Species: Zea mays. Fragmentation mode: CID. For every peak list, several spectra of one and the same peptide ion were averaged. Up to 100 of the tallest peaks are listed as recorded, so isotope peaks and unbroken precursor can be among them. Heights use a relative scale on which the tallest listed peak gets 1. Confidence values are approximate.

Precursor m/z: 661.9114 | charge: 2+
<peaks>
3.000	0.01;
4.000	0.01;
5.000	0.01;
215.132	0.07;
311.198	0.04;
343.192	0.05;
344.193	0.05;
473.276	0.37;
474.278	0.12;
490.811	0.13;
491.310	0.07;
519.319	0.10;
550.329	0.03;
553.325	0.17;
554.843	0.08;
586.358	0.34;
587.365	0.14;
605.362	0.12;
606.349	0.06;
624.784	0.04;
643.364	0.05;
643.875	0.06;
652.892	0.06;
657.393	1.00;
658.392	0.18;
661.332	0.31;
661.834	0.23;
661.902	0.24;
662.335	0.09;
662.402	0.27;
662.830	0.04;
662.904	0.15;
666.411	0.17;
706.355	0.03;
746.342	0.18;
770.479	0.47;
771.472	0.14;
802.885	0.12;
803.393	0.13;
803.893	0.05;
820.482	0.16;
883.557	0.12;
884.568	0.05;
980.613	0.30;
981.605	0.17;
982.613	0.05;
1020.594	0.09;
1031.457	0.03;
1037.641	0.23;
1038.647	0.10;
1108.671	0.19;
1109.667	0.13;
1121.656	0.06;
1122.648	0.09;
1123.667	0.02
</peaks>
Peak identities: 215.132 [b2], 343.192 [b4], 473.276 [y5], 474.278 [y5+i], 490.811 [y10^2], 491.310 [y10^2+i], 519.319 [y11^2], 553.325 [b6], 554.843 [y12^2], 586.358 [y6], 587.365 [y6+i], 605.362 [y13^2], 652.892 [precursor-18^2], 657.393 [y7], 658.392 [y7+i], 661.902 [precursor^2], 662.402 [precursor^2+i], 662.904 [precursor^2+2i], 666.411 [b7], 770.479 [y8], 771.472 [y8+i], 883.557 [y9], 884.568 [y9+i], 980.613 [y10], 981.605 [y10+i], 982.613 [y10+2i], 1020.594 [y11-17], 1037.641 [y11], 1038.647 [y11+i], 1108.671 [y12], 1109.667 [y12+i]
Proposed sequence: LTAGPLLALGGAIR
Confidence: 99%
PTMs: none
Formula: C60H107N17O16
Theoretical neutral mass: 1321.8082 Da
Intensity explained: 76%
Residues the ladder does not order: G10-R14